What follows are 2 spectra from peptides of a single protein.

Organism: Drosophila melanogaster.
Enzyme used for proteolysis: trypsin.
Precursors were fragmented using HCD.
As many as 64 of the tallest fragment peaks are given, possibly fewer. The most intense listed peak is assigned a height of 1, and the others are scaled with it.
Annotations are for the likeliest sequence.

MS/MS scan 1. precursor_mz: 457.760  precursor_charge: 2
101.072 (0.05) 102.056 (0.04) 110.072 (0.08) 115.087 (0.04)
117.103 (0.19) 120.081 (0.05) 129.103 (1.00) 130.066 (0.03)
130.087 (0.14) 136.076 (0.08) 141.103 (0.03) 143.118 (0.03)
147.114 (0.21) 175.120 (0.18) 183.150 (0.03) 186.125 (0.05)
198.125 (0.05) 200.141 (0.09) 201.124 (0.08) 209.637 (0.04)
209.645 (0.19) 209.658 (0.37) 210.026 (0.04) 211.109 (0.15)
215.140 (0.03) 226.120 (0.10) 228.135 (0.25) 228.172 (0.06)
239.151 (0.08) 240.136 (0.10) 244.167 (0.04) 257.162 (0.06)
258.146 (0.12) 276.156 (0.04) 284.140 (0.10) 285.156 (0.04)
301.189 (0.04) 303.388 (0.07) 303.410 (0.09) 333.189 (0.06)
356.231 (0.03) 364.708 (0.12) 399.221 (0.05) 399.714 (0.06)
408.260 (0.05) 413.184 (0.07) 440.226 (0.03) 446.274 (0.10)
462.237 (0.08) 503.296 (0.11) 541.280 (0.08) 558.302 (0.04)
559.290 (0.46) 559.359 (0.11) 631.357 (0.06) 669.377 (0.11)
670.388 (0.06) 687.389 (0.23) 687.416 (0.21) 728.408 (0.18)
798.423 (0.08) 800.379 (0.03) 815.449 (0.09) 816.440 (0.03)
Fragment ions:
  101.07 Imm-Q
  102.06 Imm-E
  129.10 y1-H2O
  130.09 y1-NH3
  147.11 y1
  200.14 a2
  211.11 b2-NH3
  228.14 b2
  258.15 y2-H2O
  276.16 y2
  356.23 b3
  399.22 y6-H2O 2+
  399.71 y6-NH3 2+
  413.18 internal PWE
  462.24 y3
  541.28 y4-H2O
  559.29 y4
  669.38 y5-H2O
  687.39 y5
  798.42 y6-NH3
  815.45 y6
Candidate: VQKPWEK (99%)

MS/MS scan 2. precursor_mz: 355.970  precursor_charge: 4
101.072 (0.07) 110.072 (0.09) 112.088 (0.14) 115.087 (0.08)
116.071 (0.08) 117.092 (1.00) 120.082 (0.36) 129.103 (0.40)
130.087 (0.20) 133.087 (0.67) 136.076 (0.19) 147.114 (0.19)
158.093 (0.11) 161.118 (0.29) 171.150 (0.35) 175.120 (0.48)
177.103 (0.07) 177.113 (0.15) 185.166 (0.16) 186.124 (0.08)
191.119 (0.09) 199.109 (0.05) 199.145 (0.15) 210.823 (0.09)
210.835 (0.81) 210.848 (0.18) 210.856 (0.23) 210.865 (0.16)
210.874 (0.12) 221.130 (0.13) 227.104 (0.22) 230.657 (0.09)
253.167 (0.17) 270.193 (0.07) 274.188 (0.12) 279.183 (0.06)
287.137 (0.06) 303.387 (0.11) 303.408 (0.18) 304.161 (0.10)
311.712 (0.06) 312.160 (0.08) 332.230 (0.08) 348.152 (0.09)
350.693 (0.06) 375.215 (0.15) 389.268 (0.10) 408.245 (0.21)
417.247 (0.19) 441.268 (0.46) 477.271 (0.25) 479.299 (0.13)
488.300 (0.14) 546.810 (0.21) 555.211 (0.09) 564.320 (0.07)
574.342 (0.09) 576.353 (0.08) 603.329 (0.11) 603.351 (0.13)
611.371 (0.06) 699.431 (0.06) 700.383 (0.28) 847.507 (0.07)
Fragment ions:
  112.09 Imm-R-NH3
  158.09 y1-NH3
  171.15 a2
  175.12 y1
  199.15 b2
  274.19 b5-H2O 2+
  287.14 y2-NH3
  304.16 y2
  350.69 y5 2+
  408.25 y9 3+
  417.25 y3
  441.27 y10 3+
  477.27 y7 2+
  546.81 y8-NH3 2+
  603.33 y4
  603.35 y9-NH3 2+
  700.38 y5
Candidate: VVLRPRPWLER (99%)
Likely co-fragmented peptide: AFRIPFGKK (3+, m/z 355.22): y1 147.11, y3 332.23, b3 375.22, y4 479.30, b4 488.30, y5 576.35

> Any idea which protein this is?
Large ribosomal subunit protein bL19m (mRpL19, Q9VHN6).

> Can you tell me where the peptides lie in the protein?
VVLRPRPWLER (213-223), VQKPWEK (250-256).

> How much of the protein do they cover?
6% of the sequence (18 out of 306 residues).